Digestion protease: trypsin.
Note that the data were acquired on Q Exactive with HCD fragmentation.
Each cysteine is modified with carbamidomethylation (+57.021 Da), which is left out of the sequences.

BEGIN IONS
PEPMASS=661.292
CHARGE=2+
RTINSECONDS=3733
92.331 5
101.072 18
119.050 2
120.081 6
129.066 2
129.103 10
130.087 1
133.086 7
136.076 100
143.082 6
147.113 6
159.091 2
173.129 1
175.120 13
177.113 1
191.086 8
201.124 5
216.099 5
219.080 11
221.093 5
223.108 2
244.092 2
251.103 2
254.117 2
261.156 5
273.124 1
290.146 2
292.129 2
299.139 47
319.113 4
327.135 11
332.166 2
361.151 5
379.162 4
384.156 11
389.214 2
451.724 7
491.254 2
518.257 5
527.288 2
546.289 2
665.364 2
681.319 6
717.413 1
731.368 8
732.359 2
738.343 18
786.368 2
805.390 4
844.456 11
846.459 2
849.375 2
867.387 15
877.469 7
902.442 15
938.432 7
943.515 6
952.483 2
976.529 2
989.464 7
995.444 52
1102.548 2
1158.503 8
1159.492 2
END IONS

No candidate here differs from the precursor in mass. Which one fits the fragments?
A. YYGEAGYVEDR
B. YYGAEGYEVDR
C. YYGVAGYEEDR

Candidate B: YYGAEGYEVDR. Count the b and y ions that match: 10 for A, 12 for B and 7 for C.

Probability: 0.99
Annotation:
- 175.120: y1
- 290.146: y2
- 389.214: y3
- 518.257: y4
- 681.319: y5
- 738.343: y6
- 867.387: y7
- 938.432: y8
- 995.444: y9
- 1158.503: y10
- 327.135: b2
- 384.156: b3
- 273.124: y2-NH3
- 849.375: y7-H2O
- 299.139: a2
- 101.072: internal-GA-CO
- 129.066: internal-GA
- 221.093: internal-YG
- 292.129: internal-YGA
- 136.076: imm(Y)
Looks chimeric with: YSQVLANGLDNK (2+, m/z 661.34): y1 147.113, b2 251.103, y2 261.156, b3 379.162, y5 546.289, y7 731.368, y8 844.456